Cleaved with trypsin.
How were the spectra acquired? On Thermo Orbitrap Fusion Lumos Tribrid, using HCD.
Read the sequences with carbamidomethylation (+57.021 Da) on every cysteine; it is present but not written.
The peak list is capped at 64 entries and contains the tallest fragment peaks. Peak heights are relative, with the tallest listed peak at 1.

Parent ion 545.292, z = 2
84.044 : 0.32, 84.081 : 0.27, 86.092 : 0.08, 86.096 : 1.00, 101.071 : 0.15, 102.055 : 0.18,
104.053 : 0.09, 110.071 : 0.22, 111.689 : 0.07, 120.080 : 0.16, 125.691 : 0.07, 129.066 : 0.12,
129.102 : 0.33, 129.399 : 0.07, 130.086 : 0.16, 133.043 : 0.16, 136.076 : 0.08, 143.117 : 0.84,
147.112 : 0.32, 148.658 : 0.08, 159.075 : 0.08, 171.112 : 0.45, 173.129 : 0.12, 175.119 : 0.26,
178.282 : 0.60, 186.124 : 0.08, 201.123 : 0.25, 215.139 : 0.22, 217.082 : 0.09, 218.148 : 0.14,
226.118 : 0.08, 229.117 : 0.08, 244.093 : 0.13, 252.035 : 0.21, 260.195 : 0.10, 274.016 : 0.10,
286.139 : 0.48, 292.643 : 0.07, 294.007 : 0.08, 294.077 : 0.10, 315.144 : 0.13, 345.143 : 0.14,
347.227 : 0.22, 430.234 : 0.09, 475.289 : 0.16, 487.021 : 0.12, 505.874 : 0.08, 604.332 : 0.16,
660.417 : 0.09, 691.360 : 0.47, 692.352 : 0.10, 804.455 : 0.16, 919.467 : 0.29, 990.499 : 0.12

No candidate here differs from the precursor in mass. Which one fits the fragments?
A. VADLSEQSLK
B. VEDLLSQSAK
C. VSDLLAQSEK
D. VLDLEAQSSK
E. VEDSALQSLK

A fits best. Count the b and y ions that match: 11 for A, 4 for B, 2 for C, 2 for D and 6 for E.

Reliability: 99%
Fragment matches: 84.04 is immonium E-H2O; 84.08 is immonium K-NH3; 86.10 is immonium L/I; 101.07 is immonium Q; 102.06 is immonium E; 129.10 is y(1)-H2O; 130.09 is y(1)-NH3; 143.12 is a(2); 147.11 is y(1); 171.11 is b(2); 173.13 is internal LS-CO; 201.12 is internal LS; 217.08 is internal SE; 229.12 is internal DL; 260.20 is y(2); 286.14 is b(3); 347.23 is y(3); 475.29 is y(4); 604.33 is y(5); 691.36 is y(6); 804.46 is y(7); 919.47 is y(8); 990.50 is y(9)